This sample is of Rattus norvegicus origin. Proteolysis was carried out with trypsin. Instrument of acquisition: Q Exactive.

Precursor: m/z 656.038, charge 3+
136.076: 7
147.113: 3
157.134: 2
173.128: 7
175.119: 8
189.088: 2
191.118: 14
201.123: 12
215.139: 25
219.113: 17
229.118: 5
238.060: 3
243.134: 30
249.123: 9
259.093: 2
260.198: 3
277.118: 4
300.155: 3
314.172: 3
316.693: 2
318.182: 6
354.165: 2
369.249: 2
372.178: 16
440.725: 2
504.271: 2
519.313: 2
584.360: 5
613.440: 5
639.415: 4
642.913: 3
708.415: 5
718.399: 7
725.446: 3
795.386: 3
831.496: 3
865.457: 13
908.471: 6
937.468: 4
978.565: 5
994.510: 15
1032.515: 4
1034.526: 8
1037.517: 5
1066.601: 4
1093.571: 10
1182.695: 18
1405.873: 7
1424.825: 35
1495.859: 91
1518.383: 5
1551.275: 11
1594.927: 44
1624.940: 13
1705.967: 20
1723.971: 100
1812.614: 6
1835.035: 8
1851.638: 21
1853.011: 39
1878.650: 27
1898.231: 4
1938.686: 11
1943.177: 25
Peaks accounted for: y1+ = 175.12, y6+ = 725.45, y11+ = 1182.70, y13+ = 1424.83, y14+ = 1495.86, y15+ = 1594.93, y16+ = 1723.97, y17+ = 1853.01, b2+ = 243.13, b3+ = 372.18, y6-NH3+ = 708.42, y10-NH3+ = 1066.60, y16-H2O+ = 1705.97, b3-H2O+ = 354.17, a2+ = 215.14, internal-SL-CO = 173.13, internal-SL = 201.12, internal-EV = 229.12, internal-EE = 259.09, internal-EVA = 300.16, internal-AEL = 314.17
Best candidate: LEEVAELVASSLPSPLRR
How sure: fairly high
Alternatives: n/a
Modified residues: none; Formula: C86H148N24O28; Backbone bonds with an ion: 8 of 17; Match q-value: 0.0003; Order taken from the database: E6-L7, V8-L12, P13-R17
Probably co-isolated: AFVEFLTDEIK [z=2] - y1+ = 147.11, b2+ = 219.11, y2+ = 260.20, b3+ = 318.18, y6+ = 718.40, y8+ = 994.51, y9+ = 1093.57